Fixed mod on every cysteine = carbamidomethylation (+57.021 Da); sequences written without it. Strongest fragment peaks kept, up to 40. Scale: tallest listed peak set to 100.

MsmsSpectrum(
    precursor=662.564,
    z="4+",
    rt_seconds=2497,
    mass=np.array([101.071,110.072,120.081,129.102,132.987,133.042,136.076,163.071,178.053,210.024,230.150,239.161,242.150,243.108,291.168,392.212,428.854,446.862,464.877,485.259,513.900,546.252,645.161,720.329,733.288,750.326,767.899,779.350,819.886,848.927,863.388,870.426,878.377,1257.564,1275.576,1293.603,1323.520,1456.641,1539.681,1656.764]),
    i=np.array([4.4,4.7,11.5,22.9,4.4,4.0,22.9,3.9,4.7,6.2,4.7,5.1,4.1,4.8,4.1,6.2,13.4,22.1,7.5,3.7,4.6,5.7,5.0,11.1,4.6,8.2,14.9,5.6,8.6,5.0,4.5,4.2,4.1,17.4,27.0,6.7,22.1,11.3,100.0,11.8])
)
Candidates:
* VTDHIHAGMETTYTVLQNEDTKSG (fairly confident)
PTMs: none; Calculated mass: 2646.2232 Da; Order taken from the database: V1-E10, N18-D20, S23-G24
Interpreted peaks:
y2 163.07
y3 291.17
y4 392.21
y7 750.33
y8 878.38
b10^2 546.25
b12 1293.60
b13 1456.64
b14^2 779.35
b15 1656.76
y7-17 733.29
b12-18 1275.58
b14-18 1539.68
b15-18^2 819.89
int. TK 230.15
int. LQ 242.15
int. QN 243.11
imm Q 101.07
imm H 110.07
imm Y 136.08

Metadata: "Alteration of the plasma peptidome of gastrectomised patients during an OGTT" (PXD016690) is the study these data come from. Sample: Homo sapiens. Recorded for this sample: material: blood plasma; extract: acetonitrile precipitation and HLB solid-phase extraction (peptides). Proteolytic digestion was not part of the sample preparation. What were the spectra measured on? Q Exactive.